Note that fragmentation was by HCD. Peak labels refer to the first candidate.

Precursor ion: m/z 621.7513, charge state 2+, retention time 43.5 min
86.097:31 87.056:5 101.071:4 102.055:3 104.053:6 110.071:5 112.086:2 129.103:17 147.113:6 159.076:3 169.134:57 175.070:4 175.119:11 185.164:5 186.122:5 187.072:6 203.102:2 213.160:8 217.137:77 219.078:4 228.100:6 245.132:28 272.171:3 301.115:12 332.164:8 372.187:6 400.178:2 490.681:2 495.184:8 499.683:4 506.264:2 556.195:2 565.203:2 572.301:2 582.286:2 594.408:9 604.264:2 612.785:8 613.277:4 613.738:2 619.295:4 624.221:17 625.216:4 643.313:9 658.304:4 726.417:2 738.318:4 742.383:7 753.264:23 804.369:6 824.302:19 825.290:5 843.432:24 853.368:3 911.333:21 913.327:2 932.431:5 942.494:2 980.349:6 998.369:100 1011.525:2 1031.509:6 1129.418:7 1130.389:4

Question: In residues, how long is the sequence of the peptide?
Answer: 10 residues in total.

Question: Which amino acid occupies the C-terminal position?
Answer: It is arginine (R).

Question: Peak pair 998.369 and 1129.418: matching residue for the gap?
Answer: The peaks are 131.049 apart, matching methionine (M) with residue mass 131.040.

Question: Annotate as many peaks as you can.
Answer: 175.119 (y1) | 495.184 (y3) | 624.221 (y4) | 753.264 (y5) | 824.302 (y6) | 911.333 (y7) | 998.369 (y8) | 499.683 (y8++) | 1129.418 (y9) | 565.203 (y9++) | 245.132 (b2) | 332.164 (b3) | 980.349 (y8-H2O) | 490.681 (y8-H2O++) | 556.195 (y9-H2O++) | 217.137 (a2) | 159.076 (SA internal) | 175.070 (SS internal) | 219.078 (MS internal) | 86.097 (immonium L/I) | 102.055 (immonium E) | 104.053 (immonium M) | 112.086 (immonium R-NH3)

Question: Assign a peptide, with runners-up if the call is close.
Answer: LMSSAEEC[+57.0215]C[+57.0215]R
Est. probability: 99%
Other candidates: none

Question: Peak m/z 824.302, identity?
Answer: The ion y6 accounts for m/z 824.302: the last 6 residues (AEECCR), charge 1+.

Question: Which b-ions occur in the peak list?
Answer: b2 and b3.